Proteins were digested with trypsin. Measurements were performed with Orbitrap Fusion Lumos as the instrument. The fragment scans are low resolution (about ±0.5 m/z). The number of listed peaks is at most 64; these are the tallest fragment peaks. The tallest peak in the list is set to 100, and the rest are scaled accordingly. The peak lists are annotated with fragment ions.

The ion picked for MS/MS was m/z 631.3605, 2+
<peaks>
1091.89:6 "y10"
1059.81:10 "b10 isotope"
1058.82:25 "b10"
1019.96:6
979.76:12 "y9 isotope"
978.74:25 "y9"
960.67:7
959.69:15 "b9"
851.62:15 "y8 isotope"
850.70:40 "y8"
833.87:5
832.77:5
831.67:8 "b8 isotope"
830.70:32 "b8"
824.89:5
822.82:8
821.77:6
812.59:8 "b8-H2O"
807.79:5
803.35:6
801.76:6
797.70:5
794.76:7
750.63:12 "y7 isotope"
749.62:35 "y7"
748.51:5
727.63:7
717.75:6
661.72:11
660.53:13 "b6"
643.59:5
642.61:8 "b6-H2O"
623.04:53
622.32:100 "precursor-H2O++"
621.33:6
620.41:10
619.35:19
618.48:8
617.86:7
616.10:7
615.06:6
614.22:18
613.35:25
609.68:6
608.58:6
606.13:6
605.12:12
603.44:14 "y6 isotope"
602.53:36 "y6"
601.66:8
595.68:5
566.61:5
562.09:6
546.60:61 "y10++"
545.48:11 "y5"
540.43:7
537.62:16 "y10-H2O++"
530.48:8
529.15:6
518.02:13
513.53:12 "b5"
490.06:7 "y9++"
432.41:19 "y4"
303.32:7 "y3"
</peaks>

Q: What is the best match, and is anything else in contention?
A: GILQTFGIEVGK - confident, 99%

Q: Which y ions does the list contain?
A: y3, y4, y5, y6, y7, y8, y9 and y10.

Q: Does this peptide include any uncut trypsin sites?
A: No.

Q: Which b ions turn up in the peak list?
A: b5, b6, b8, b9 and b10.

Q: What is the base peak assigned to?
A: The ion precursor-H2O++ accounts for m/z 622.32: the whole peptide after loss of water.